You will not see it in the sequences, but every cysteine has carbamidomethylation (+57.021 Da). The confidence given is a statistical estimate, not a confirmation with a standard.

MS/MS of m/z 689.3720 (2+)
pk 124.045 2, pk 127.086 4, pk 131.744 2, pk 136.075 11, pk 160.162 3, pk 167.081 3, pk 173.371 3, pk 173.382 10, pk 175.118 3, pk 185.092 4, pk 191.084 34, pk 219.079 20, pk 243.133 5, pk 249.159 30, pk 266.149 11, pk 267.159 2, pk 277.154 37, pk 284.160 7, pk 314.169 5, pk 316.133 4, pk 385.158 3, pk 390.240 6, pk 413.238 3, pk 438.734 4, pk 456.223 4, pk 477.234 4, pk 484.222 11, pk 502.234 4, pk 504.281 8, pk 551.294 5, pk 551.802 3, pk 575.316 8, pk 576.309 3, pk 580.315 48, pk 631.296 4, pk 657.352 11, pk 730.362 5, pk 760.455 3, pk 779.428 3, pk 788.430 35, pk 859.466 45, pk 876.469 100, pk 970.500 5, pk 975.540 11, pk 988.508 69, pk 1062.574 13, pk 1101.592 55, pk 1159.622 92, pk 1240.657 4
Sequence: YLIEAVNASLER 0.99
Elemental formula: C61H100N16O20
Calculated monoisotopic mass: 1376.7300 Da
Precursor mass error: -0.4 ppm
Bonds covered: 7 of 11
Residues whose order the peaks leave open: Y1-L2, V6-N7, S9-E11
Explained peaks:
pk 124.045 2 [n/a], pk 127.086 4 [n/a], pk 131.744 2 [n/a], pk 136.075 11 [immonium Y], pk 160.162 3 [n/a], pk 167.081 3 [n/a], pk 173.371 3 [n/a], pk 173.382 10 [n/a], pk 175.118 3 [y1+], pk 185.092 4 [n/a], pk 191.084 34 [n/a], pk 219.079 20 [n/a], pk 243.133 5 [int(IE)], pk 249.159 30 [a2+], pk 266.149 11 [n/a], pk 267.159 2 [n/a], pk 277.154 37 [b2+], pk 284.160 7 [n/a], pk 314.169 5 [int(IEA)], pk 316.133 4 [n/a], pk 385.158 3 [n/a], pk 390.240 6 [b3+], pk 413.238 3 [int(IEAV)], pk 438.734 4 [n/a], pk 456.223 4 [n/a], pk 477.234 4 [n/a], pk 484.222 11 [n/a], pk 502.234 4 [n/a], pk 504.281 8 [y4+], pk 551.294 5 [y10++], pk 551.802 3 [n/a], pk 575.316 8 [y5+], pk 576.309 3 [n/a], pk 580.315 48 [n/a], pk 631.296 4 [n/a], pk 657.352 11 [n/a], pk 730.362 5 [n/a], pk 760.455 3 [n/a], pk 779.428 3 [n/a], pk 788.430 35 [y7+], pk 859.466 45 [y8+], pk 876.469 100 [n/a], pk 970.500 5 [y9-H2O+], pk 975.540 11 [n/a], pk 988.508 69 [y9+], pk 1062.574 13 [n/a], pk 1101.592 55 [y10+], pk 1159.622 92 [n/a], pk 1240.657 4 [n/a]

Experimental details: This sample is of Ferrimicrobium acidiphilum DSM 19497 origin. Sample conditions: strain: DSM 19497; material: cells. Digest: trypsin. Mass spectrometer: Orbitrap Fusion. Fragmentation method: HCD.